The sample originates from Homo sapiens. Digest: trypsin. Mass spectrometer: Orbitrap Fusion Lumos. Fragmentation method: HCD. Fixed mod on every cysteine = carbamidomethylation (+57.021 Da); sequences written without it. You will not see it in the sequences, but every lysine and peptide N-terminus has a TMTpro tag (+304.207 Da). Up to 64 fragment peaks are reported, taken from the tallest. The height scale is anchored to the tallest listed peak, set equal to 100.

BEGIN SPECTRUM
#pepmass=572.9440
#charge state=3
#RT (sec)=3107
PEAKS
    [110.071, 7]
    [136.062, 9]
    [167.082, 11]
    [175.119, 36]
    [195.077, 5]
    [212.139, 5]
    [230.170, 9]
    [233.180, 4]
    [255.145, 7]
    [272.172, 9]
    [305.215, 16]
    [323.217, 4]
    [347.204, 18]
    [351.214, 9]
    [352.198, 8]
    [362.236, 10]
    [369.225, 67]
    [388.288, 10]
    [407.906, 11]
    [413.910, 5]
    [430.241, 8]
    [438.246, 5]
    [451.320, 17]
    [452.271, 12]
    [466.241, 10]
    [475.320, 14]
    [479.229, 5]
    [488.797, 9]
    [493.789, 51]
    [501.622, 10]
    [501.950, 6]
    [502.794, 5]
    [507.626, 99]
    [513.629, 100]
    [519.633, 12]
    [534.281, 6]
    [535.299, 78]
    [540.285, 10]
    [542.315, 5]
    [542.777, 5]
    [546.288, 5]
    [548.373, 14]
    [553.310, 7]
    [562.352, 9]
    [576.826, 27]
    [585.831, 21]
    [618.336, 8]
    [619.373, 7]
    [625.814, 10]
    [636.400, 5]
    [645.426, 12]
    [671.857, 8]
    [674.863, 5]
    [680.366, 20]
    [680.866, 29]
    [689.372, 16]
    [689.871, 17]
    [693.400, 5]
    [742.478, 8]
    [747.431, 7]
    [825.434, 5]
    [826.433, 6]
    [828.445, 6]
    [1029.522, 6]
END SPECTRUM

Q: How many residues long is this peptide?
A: The peptide has 12 residues.

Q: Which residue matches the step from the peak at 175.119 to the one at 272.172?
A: Delta = 97.053; match: proline (P) (residue mass 97.053).

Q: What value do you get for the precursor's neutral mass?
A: The calculation (m/z − 1.00728) × 3 returns 1715.810 Da.

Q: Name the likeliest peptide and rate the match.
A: GLSGQRT[+79.9663]PS[+79.9663]PPR
Estimated probability: 99%

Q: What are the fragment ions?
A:
y1	175.119
y2	272.172
y3	369.225
b1	362.236
b2	475.320
b3	562.352
b4	619.373
b5	747.431
b6 2+	452.271
b7 2+	542.777
y2-NH3	255.145
y3-H2O	351.214
y3-NH3	352.198
y4-H3PO4	438.246
y5-H3PO4	535.299
b7-H3PO4 2+	493.789
b8-H3PO4 2+	542.315
b9-H3PO4 2+	625.814
p-H3PO4 3+	540.285
whole tag	305.215

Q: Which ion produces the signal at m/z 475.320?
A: For m/z 475.320, the assignment is b2: the first 2 residues (GL), charge 1+.

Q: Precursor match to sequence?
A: Theory gives m/z 572.9433; the error is then +1.2 ppm.

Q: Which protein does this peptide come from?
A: Rootletin (CROCC, Q5TZA2), residues 486 to 497.